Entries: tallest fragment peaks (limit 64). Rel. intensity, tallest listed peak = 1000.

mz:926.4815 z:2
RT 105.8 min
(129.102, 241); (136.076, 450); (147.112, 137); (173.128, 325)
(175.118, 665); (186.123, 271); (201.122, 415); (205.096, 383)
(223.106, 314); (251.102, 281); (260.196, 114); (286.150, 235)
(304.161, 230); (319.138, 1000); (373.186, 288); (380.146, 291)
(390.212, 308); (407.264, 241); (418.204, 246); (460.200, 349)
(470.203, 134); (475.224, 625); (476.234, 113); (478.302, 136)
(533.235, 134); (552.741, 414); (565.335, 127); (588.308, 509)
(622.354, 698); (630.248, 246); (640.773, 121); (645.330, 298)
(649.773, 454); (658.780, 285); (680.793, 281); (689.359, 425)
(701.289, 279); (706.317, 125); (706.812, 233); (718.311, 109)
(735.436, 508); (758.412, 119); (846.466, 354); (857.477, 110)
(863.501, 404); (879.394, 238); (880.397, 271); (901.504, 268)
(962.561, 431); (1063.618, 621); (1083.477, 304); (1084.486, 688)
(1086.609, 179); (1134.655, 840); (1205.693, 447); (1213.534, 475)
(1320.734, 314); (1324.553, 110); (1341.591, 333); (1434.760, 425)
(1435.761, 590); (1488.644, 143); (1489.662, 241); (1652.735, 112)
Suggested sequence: FGNVDNAATVQLGSAFIK, probability 99%
Monoisotopic mass: 1850.9527 Da; Share of listed intensity explained: 43%; Cleavages seen: 16 of 17; From protein: CPD (MEDL_19239, A0A8S3RDM3); Organism: Mytilus edulis
Interpreted peaks: 319.138 [b3], 1134.655 [y11], 622.354 [y6], 1063.618 [y10], 1435.761 [y14 M+1], 735.436 [y7], 1205.693 [y12], 962.561 [y9], 1434.760 [y14], 863.501 [y8], 205.096 [b2], 846.466 [y8-NH3], 390.212 [a4], 701.289 [b7-NH3], 630.248 [b6-NH3], 418.204 [b4], 129.102 [y1-H2O], 407.264 [y3], 147.112 [y1], 478.302 [y4], 533.235 [b5], 565.335 [y5], 758.412 [y15-H2O(2+)], 260.196 [y2], 718.311 [b7]

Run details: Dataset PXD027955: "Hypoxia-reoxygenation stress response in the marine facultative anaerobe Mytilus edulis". Source species: Mytilus edulis. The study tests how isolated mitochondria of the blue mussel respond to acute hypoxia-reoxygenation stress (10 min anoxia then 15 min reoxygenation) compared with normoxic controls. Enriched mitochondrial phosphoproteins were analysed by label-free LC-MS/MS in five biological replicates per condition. Experimental condition: material: digestive gland mitochondria; extract: phosphoprotein enrichment; treatment: hypoxia-reoxygenation (10 min anoxia, 15 min reoxygenation). The digesting enzyme was trypsin. The measurements were made on Q Exactive.